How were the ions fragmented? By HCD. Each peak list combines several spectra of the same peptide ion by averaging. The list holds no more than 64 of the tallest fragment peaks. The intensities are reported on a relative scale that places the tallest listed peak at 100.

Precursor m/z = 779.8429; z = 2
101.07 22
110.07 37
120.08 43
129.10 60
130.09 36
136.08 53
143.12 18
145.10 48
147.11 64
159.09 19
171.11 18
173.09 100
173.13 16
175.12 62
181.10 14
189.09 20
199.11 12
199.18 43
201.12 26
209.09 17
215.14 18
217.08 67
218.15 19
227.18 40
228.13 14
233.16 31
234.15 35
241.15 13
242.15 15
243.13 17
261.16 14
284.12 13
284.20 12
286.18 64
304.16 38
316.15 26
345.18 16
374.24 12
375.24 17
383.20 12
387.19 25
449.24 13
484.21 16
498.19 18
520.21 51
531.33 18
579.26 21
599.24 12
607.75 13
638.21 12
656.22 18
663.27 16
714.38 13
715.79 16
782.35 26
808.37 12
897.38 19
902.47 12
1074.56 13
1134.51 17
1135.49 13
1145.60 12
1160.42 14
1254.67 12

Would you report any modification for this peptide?
Yes. Present: a potassium ion in place of a proton on D8.

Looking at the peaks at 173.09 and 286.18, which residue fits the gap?
Observed 113.09, residue mass 113.08, matched to leucine or isoleucine (L/I).

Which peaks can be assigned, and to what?
101.07 (imm(Q)), 129.10 (y1-H2O), 130.09 (y1-NH3), 145.10 (a2), 147.11 (y1), 159.09 (imm(W)), 173.09 (b2), 234.15 (y2), 286.18 (b3), 345.18 (y3-NH3), 449.24 (y4), 714.38 (b6), 1160.42 (y10)

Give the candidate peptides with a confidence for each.
TAIIWEGDDASQSK with a potassium ion in place of a proton (+37.956 Da) (unlocalised) (confident, 99%)

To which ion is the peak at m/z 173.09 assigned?
The ion at m/z 173.09 is b2, corresponding to the first 2 residues (TA), charge 1+.

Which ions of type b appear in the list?
b2, b3 and b6.

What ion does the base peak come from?
m/z 173.09 is b2: the first 2 residues (TA), charge 1+.

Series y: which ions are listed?
y1, y2, y4 and y10.